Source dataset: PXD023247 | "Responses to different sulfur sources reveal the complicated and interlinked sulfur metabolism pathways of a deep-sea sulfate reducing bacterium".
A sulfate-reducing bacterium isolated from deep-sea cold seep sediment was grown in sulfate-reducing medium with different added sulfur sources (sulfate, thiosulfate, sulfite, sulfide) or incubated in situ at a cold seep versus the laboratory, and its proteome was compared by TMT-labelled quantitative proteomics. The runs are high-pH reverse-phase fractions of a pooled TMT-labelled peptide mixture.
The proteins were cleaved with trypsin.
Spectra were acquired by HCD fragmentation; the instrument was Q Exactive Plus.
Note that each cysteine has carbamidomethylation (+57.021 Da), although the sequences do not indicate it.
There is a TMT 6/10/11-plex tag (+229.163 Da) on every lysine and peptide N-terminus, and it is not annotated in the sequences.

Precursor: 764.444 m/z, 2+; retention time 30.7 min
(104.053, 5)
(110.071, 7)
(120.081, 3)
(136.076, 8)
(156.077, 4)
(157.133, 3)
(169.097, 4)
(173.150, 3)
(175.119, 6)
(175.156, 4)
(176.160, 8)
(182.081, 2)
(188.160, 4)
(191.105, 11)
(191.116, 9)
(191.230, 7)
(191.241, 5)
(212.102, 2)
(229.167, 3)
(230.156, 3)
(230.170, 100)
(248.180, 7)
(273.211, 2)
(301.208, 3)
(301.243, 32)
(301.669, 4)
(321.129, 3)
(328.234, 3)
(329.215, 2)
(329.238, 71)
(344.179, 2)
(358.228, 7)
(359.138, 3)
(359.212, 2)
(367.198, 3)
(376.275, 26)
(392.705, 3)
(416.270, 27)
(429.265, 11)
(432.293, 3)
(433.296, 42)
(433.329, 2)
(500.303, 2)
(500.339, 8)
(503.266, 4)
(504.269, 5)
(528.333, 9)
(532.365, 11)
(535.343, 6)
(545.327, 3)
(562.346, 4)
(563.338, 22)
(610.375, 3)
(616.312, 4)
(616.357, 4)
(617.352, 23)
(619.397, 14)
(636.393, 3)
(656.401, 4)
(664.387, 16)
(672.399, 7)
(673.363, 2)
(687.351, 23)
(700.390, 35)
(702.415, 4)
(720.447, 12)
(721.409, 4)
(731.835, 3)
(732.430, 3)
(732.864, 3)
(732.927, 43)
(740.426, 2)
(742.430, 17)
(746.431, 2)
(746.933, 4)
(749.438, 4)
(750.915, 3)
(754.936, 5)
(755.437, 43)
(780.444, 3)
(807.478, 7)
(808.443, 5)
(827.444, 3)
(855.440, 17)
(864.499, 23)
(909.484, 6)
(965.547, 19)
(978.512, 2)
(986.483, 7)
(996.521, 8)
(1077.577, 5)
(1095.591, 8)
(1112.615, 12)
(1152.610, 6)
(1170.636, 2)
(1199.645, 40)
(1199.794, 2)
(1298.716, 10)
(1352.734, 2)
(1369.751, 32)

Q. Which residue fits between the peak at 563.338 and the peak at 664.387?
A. Delta = 101.049; match: threonine (T) (residue mass 101.048).

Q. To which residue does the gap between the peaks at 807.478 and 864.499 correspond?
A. They sit 57.021 apart, and that matches glycine (G) (residue mass 57.021).

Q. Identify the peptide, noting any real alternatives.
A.
- VSFTGSTSVGK (0.99)

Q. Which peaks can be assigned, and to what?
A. 230.170 -> tag ion, 329.238 -> b1+, 755.437 -> precursor-H2O++, 433.296 -> y2+, 1199.645 -> y10+, 301.243 -> a1+, 416.270 -> b2+, 376.275 -> y1+, 864.499 -> y7+, 563.338 -> b3+, 965.547 -> y8+, 664.387 -> b4+, 619.397 -> y4+, 1112.615 -> y9+, 720.447 -> y5+, 532.365 -> y3+, 996.521 -> b8+, 1095.591 -> b9+, 807.478 -> y6+, 535.343 -> a3+, 909.484 -> b7+, 1152.610 -> b10+, 808.443 -> b6+, 1077.577 -> b9-H2O+, 721.409 -> b5+, 780.444 -> a6+, 636.393 -> a4+, 545.327 -> b3-H2O+, 120.081 -> immonium F, 978.512 -> b8-H2O+

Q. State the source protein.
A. NAD-dependent succinate-semialdehyde dehydrogenase (E8L03_12725, A0ABX6NGP5), residues 229 to 239; the same sequence is also encoded elsewhere (other genes: 1).

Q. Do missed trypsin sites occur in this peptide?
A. None present.

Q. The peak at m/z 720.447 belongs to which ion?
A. Peak m/z 720.447 -> y5+: the last 5 residues (TSVGK), charge 1+.